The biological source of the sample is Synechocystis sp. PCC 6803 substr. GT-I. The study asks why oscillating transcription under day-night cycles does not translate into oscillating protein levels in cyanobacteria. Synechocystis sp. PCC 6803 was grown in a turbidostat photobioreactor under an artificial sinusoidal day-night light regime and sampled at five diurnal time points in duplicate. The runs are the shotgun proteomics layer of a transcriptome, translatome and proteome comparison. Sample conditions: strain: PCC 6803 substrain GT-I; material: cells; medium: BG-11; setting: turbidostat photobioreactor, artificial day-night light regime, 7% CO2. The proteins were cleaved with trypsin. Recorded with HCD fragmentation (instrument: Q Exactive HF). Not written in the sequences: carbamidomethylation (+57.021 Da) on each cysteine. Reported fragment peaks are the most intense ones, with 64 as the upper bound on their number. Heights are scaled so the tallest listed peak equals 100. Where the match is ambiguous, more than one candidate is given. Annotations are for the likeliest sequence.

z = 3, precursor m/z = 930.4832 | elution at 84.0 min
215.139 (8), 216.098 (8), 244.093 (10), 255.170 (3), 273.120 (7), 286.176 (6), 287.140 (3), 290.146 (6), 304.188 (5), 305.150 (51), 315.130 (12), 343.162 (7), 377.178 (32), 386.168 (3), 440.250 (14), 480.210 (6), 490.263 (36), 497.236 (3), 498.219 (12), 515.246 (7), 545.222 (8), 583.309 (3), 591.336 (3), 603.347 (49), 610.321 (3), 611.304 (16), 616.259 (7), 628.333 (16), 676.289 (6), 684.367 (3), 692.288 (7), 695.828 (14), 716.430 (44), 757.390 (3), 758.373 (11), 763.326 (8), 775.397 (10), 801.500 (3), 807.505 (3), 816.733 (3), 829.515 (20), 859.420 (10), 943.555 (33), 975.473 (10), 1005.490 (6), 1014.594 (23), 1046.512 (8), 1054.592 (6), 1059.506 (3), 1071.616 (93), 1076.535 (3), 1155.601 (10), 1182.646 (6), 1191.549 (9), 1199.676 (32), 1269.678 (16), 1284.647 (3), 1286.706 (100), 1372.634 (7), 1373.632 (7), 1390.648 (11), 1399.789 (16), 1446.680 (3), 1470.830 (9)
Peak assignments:
216.10,int. SQ
244.09,int. DQ
273.12,y2-NH3
286.18,b3
290.15,y2
315.13,int. ADQ
343.16,int. LDN
377.18,y3
386.17,int. ADQA
490.26,y4
497.24,b5-H2O
498.22,b5-NH3
515.25,b5
591.34,y11-H2O++
603.35,y5
610.32,b6-H2O
611.30,b6-NH3
628.33,b6
716.43,y6
757.39,b7-H2O
758.37,b7-NH3
775.40,b7
829.52,y7
859.42,b8-NH3
943.56,y8
1005.49,b9
1014.59,y9
1054.59,y10-NH3
1059.51,b10-NH3
1071.62,y10
1076.54,b10
1182.65,y11-NH3
1191.55,b11
1199.68,y11
1269.68,y12-NH3
1286.71,y12
1372.63,b13-H2O
1373.63,b13-NH3
1390.65,b13
1399.79,y13
1470.83,y14
Rank 1: TALDNLFTEADQAISQGANLIILSDR [99%]
Theoretical neutral mass: 2788.4243 Da
Bond coverage: 20 of 25
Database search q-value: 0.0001
From protein: Ferredoxin-dependent glutamate synthase 1 (gltB, P55037)
Location: 627-652
Precursor neutral mass: 2788.428 Da